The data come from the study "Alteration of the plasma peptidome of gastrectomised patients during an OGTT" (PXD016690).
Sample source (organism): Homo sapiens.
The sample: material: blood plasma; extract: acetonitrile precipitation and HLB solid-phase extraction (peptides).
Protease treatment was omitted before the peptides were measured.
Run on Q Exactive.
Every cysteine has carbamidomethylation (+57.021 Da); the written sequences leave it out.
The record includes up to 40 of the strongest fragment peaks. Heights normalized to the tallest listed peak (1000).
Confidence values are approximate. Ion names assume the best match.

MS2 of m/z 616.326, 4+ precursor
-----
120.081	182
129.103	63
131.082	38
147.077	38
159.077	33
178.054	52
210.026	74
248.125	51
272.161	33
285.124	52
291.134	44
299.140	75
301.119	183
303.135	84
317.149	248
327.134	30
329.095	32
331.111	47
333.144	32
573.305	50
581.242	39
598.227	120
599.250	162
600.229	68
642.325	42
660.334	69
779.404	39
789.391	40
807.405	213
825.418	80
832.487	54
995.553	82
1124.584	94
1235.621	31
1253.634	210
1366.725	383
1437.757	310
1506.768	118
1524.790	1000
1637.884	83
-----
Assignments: [(120.081, "Imm-F"), (131.082, "internal-SA-CO"), (147.077, "y1"), (159.077, "internal-SA"), (248.125, "y2"), (272.161, "internal-LSA"), (573.305, "b5-H2O"), (660.334, "b6-H2O"), (807.405, "b7-H2O"), (825.418, "b7"), (832.487, "y7"), (995.553, "y8"), (1124.584, "y9"), (1235.621, "y10-H2O"), (1253.634, "y10"), (1366.725, "y11"), (1437.757, "y12"), (1506.768, "y13-H2O"), (1524.790, "y13"), (1637.884, "y14")]
Shortlist:
  ESFKVSFLSALEEYTKKLNTQ	99%
PTMs: none; Matched intensity: 67%; Bonds covered: 10 of 20; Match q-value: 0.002; Source protein: Apolipoprotein A-I (APOA1, P02647); Location: 247-267; Taxon: Homo sapiens; Precursor neutral mass: 2461.275 Da; Residues whose order the peaks leave open: E1-F7, T15-N19